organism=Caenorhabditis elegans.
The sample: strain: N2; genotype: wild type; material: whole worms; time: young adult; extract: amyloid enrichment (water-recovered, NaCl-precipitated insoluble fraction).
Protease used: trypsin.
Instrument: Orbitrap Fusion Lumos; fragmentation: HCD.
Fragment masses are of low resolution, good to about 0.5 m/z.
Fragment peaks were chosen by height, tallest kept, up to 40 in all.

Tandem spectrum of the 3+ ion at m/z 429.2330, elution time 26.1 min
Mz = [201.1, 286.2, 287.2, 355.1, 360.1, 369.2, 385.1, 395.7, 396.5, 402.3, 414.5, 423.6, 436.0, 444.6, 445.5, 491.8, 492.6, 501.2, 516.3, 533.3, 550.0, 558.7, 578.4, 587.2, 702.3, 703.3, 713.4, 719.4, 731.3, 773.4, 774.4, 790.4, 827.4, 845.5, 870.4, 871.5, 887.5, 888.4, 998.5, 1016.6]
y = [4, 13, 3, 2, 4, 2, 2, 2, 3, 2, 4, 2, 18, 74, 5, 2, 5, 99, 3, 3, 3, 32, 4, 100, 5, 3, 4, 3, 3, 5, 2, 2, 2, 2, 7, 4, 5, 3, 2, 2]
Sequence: LGDLPAWMARR [99%]
Modifications: none
Precursor error: +0.8 ppm
Backbone bonds with an ion: 8 of 10
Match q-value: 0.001
From protein: Putative ATP synthase subunit f, mitochondrial (R53.4, Q22021)
Observed mass: 1284.677 Da
Peak identities:
- y10++, 587.2
- y8++, 501.2
- y7++, 444.6
- y9++, 558.7
- y7-NH3++, 436.0
- b3, 286.2
- y5-NH3, 702.3
- y7, 887.5
- y5++, 360.1
- y5, 719.4
- y4-NH3, 516.3
- y4, 533.3
- y7 13C, 888.4
- y5-NH3 13C, 703.3
- y6, 790.4
- y3-NH3, 385.1
- y3, 402.3